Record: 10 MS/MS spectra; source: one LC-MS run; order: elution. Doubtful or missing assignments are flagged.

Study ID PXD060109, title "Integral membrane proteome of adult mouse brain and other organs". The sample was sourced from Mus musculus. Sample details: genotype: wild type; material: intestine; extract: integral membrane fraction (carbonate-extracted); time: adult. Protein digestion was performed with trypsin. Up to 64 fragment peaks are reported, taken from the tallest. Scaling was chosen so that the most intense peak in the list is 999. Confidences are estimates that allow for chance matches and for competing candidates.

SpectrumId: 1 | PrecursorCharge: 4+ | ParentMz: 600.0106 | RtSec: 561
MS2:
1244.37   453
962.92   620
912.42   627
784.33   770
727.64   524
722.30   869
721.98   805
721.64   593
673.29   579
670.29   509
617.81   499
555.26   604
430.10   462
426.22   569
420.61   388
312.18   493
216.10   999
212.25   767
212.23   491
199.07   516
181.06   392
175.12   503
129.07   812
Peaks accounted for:
y1 175.12
b2-NH3 199.07
b2 216.10
y2 312.18
y3 426.22
y4 555.26
y5 670.29
y18^3+ 727.64
y6 784.33
y7 912.42
Top candidate: TNEQTHSSNQENNKNDENHR selected as M+1 (confidence 0.90)

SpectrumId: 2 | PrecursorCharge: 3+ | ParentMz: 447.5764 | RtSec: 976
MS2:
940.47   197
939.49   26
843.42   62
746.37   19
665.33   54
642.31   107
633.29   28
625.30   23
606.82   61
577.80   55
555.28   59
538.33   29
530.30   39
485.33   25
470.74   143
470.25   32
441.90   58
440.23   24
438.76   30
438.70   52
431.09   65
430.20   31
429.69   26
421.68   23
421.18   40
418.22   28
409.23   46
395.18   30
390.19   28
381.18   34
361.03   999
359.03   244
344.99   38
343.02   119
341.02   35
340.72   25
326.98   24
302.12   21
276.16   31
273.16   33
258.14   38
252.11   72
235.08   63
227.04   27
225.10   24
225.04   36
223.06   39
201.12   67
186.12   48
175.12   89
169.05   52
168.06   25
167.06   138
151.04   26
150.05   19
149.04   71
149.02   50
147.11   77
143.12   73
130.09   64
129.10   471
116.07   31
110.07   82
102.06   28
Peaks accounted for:
immonium E 102.06
y1-H2O 129.10
y1-NH3 130.09
y1 147.11
y2-H2O 258.14
b3 273.16
y2 276.16
precursor-NH3^3+ 441.90
y8^2+ 470.74
y11^2+ 606.82
y6 746.37
y7 843.42
y8 940.47
Top candidate: KSGKPPLQN[Deamidated]NEK (confidence 0.55); or KSGKPPLQ[Deamidated]NNEK (confidence 0.25); or KSGKPPLQNN[Deamidated]EK (confidence 0.20)

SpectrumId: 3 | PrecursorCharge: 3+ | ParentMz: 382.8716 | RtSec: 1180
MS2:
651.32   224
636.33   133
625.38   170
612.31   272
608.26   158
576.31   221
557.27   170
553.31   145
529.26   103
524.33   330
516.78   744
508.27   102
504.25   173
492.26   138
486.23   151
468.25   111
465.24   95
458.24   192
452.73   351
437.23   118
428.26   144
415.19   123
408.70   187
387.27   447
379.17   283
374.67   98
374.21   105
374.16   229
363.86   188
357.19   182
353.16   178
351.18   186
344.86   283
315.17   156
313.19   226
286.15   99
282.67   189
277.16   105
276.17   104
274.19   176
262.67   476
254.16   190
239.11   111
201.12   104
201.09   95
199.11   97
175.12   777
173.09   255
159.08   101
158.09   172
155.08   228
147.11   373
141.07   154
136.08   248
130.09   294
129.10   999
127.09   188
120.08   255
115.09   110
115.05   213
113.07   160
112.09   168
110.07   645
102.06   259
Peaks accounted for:
immonium E 102.06
immonium R-NH3 112.09
b2 115.05
y1-H2O 129.10
y1-NH3 130.09
immonium Y 136.08
y1 147.11
y4^2+ 277.16
y8^3+ 344.86
b4-NH3 351.18
y9^3+ 363.86
y7^2+ 468.25
y8-NH3^2+ 508.27
y8^2+ 516.78
y4 553.31
Top candidate: GGPRPESYRK (confidence 0.65)

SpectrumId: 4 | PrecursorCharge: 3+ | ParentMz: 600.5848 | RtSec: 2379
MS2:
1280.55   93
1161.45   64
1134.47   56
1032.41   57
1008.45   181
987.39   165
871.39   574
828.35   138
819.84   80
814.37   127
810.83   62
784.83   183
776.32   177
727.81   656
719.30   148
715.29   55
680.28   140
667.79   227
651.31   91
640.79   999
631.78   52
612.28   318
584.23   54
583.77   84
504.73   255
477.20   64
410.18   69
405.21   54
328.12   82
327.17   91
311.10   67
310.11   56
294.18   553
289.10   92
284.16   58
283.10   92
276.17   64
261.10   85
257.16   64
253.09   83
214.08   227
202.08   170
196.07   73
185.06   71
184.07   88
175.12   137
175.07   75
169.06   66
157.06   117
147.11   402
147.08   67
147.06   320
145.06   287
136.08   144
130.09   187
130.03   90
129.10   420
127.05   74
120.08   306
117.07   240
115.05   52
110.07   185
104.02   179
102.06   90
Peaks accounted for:
immonium E 102.06
immonium H 110.07
int. GG 115.05
a2 117.07
immonium F 120.08
b2-H2O 127.05
y1-H2O 129.10
y1-NH3 130.09
immonium Y 136.08
b2 145.06
int. SS-CO 147.08
y1 147.11
int. SS-H2O 157.06
int. SS 175.07
int. SN-H2O 184.07
int. SN 202.08
b3-H2O 214.08
int. NC[Propionamide]-CO 261.10
y2-H2O 276.17
int. NC[Propionamide] 289.10
y2 294.18
b4-H2O 328.12
y3-H2O 405.21
y8^2+ 504.73
y10^2+ 583.77
y11^2+ 612.28
y12-H2O^2+ 631.78
y12^2+ 640.79
y5 651.31
y13-NH3^2+ 719.30
y13^2+ 727.81
y14-NH3^2+ 776.32
y14^2+ 784.83
y6 814.37
y15^2+ 828.35
y7 871.39
y8 1008.45
Top candidate: GSSNC[Propionamide]GGGTHGYNNEFK (confidence 0.90)

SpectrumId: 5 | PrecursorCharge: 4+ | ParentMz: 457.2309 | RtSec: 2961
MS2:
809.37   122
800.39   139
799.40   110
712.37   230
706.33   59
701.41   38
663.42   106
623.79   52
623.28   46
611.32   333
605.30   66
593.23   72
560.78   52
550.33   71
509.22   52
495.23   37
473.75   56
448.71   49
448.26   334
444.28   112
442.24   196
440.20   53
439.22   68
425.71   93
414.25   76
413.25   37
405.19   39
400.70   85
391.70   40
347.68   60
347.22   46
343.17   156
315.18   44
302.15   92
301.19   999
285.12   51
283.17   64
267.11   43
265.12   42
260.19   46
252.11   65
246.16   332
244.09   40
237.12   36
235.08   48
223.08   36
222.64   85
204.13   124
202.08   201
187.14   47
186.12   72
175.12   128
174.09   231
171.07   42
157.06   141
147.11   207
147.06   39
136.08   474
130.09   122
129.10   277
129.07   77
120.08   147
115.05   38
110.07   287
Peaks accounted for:
immonium H 110.07
y1-H2O 129.10
y1-NH3 130.09
immonium Y 136.08
y1 147.11
y4^2+ 222.64
y2 260.19
a3 315.18
b3 343.17
y3 347.22
a4 414.25
b4 442.24
y4 444.28
y8^2+ 473.75
b8^2+ 509.22
y9^2+ 560.78
b5 605.30
y10^2+ 611.32
b10^2+ 623.28
b10^2+ isotope 623.79
Top candidate: RGEVYTC[Propionamide]HVEHPSLK (confidence 0.75)

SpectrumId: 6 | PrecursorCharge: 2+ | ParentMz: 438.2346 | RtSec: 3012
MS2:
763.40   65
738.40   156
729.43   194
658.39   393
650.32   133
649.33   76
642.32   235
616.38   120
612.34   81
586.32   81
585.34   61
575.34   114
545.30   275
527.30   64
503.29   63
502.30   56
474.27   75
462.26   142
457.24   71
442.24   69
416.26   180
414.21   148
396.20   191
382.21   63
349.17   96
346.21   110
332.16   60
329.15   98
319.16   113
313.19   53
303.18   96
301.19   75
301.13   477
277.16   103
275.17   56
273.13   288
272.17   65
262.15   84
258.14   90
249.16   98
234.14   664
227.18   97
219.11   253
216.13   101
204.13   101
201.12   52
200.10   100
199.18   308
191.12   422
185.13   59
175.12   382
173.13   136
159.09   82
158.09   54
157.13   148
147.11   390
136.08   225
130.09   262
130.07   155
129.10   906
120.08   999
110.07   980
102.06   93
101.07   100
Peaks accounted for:
immonium H 110.07
immonium F 120.08
y1-H2O 129.10
y1-NH3 130.09
y1 147.11
int. LL-CO 199.18
y2-H2O 216.13
int. LL 227.18
y2 234.14
a2 273.13
b2 301.13
y3 349.17
b3-H2O 396.20
b3 414.21
b4 527.30
y5 575.34
b5 642.32
Top candidate: H[Oxidation]FLLDSK (confidence 0.35)

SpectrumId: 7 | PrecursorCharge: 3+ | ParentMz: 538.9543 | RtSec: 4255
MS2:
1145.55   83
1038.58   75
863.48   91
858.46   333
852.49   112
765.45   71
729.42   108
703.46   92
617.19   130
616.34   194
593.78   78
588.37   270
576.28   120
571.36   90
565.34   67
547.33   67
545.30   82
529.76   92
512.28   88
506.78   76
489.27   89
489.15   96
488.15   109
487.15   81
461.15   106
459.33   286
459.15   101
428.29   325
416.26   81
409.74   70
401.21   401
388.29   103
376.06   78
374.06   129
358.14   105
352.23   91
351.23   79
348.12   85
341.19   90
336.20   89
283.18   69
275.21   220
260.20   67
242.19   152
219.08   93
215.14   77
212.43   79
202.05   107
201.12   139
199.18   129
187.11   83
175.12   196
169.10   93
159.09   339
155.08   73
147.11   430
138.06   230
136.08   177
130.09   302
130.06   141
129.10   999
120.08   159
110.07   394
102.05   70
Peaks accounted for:
immonium H 110.07
y1-H2O 129.10
y1-NH3 130.09
y1 147.11
immonium W 159.09
b2-NH3 169.10
y2-H2O 242.19
y2 260.20
y5^2+ 283.18
y4 428.29
b6-CH4SO 512.28
y5 565.34
b6 576.28
b11^2+ 593.78
y7 765.45
y8 852.49
y9 1038.58
Top candidate: KGSM[Oxidation]GVWSSIHPALK selected as M+1 (confidence 0.99)

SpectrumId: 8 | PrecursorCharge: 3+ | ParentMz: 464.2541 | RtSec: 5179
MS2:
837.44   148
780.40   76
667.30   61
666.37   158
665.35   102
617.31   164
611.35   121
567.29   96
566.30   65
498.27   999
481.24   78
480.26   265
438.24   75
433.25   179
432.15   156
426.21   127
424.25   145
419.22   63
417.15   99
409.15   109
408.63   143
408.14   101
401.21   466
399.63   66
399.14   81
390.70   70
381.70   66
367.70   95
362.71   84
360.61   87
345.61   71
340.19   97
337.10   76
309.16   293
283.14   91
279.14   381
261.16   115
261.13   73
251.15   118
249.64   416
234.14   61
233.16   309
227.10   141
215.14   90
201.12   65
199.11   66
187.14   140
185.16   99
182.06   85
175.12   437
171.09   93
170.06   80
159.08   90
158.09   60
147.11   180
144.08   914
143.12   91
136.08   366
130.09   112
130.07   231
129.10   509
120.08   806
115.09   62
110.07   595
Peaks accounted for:
immonium H 110.07
immonium F 120.08
y1-NH3 158.09
y1 175.12
int. PE-CO 199.11
int. PE 227.10
y4^2+ 249.64
a2 251.15
b2-H2O 261.13
b2 279.14
int. PEL 340.19
b6-H2O^2+ 381.70
y3 401.21
y7^2+ 419.22
b3 426.21
b7-H2O^2+ 438.24
y4-H2O 480.26
y4-NH3 481.24
y4 498.27
y5 611.35
b6 780.40
y7 837.44
Top candidate: [Formyl]-IHFKPELPPER (confidence 0.80)

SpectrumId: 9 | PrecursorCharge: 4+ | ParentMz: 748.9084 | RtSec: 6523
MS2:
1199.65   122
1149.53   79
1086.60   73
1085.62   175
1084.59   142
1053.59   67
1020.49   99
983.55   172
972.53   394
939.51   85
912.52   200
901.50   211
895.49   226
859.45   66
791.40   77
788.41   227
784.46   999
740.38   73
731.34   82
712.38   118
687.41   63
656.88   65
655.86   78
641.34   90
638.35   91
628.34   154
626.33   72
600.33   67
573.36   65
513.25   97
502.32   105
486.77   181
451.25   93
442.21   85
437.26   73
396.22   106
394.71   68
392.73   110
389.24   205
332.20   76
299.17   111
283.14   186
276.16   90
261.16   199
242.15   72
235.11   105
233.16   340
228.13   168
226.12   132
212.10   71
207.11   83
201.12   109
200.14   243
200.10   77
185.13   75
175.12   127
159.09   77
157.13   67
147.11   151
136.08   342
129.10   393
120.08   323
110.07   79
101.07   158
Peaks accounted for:
immonium Q 101.07
immonium F 120.08
y1-H2O 129.10
y1 147.11
int. IA-CO 157.13
int. IA 185.13
int. QA 200.10
int. AK 200.14
int. PN 212.10
int. PQ 226.12
int. LN 228.13
a2 233.16
int. IQ 242.15
b2 261.16
y2 276.16
int. GPQ 283.14
int. ALN 299.17
b3 332.20
y3 389.24
y7^2+ 392.73
b7^2+ 394.71
int. PNAI 396.22
int. PC[Carbamidomethyl]AI 442.21
b8^2+ 451.25
b9^2+ 486.77
y4 502.32
int. PC[Carbamidomethyl]AIA 513.25
y5 573.36
b11^2+ 600.33
int. PC[Carbamidomethyl]AIAL 626.33
int. PNAILE 638.35
b12^2+ 656.88
y6 687.41
y7 784.46
b7 788.41
y8-NH3 895.49
b8 901.50
y8 912.52
b9 972.53
y9 983.55
y10 1084.59
b10 1085.62
b11 1199.65
Top candidate: FIAKPC[Carbamidomethyl]AIALNIQANGPQTAQPNAILEK selected as M+1 (confidence 0.98)

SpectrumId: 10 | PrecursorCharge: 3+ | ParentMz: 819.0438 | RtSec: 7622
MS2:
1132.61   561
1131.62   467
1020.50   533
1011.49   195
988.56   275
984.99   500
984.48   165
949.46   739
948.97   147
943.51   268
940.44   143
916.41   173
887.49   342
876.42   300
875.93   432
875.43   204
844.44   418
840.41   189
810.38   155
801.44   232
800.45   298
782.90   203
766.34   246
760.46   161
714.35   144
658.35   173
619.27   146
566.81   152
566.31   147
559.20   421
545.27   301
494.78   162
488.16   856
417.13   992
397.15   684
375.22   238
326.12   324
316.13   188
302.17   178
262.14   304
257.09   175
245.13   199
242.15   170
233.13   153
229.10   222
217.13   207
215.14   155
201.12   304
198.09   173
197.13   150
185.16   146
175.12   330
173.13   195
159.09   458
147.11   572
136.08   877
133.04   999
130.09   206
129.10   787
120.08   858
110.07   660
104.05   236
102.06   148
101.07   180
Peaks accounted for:
immonium H 110.07
immonium F 120.08
y1-H2O 129.10
y1-NH3 130.09
immonium C(cam) 133.04
y1 147.11
a2 229.10
b2 257.09
y2 262.14
y3 375.22
b3 417.13
b4 488.16
b5 559.20
y10^2+ 566.31
y10^2+ isotope 566.81
y7 800.45
y16^2+ 875.43
y8 887.49
y17-NH3^2+ 940.44
y17^2+ 948.97
y18^2+ 984.48
y19-NH3^2+ 1011.49
y10 1131.62
Top candidate: C[Pyro-carbamidomethyl]LC[Carbamidomethyl]AAFADHTGHPFSPNTLLDK (confidence 0.75)